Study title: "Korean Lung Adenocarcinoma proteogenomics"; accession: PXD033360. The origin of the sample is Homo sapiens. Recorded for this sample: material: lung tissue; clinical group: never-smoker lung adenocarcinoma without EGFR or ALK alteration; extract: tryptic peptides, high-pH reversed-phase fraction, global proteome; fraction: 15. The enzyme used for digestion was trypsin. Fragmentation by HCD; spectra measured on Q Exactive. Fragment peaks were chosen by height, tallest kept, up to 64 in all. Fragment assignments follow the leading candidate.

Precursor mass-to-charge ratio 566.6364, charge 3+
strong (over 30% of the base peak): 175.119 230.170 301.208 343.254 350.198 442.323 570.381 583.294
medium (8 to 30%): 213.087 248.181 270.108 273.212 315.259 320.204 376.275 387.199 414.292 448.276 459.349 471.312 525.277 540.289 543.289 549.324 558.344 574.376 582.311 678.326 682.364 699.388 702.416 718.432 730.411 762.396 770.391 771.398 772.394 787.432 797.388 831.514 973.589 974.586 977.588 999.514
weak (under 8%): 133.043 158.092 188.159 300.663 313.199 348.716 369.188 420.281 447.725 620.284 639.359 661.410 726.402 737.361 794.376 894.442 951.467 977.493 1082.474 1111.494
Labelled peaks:
m/z 133.04: Imm-C(cam)
m/z 158.09: y1-NH3
m/z 175.12: y1
m/z 213.09: internal PD
m/z 230.17: cleaved tag
m/z 270.11: internal GPD
m/z 300.66: y5++
m/z 313.20: internal VGR
m/z 315.26: a1
m/z 343.25: b1
m/z 350.20: y6++
m/z 369.19: y3-H2O
m/z 387.20: y3
m/z 442.32: b2
m/z 447.73: y8-NH3++
m/z 525.28: internal PDVGR
m/z 570.38: b3
m/z 582.31: y5-H2O
m/z 583.29: y5-NH3
m/z 620.28: y11-NH3++
m/z 678.33: y12++
m/z 682.36: y6-NH3
m/z 699.39: y6
m/z 702.42: a4
m/z 730.41: b4
m/z 762.40: b12++
m/z 787.43: b5
m/z 797.39: y7-NH3
m/z 894.44: y8-NH3
m/z 951.47: y9-NH3
m/z 999.51: b7
m/z 1111.49: y10-NH3
Leading candidate: (+229.16)-IVQC(+57.02)GPDVGRPDR
Estimated probability: 99%
Precursor error: -0.5 ppm; Explained intensity: 63%; Precursor neutral mass: 1696.887 Da; Termini: one end was not made by the enzyme; Order not fixed by the main ion series: P6-D7, G9-R10, P11-D12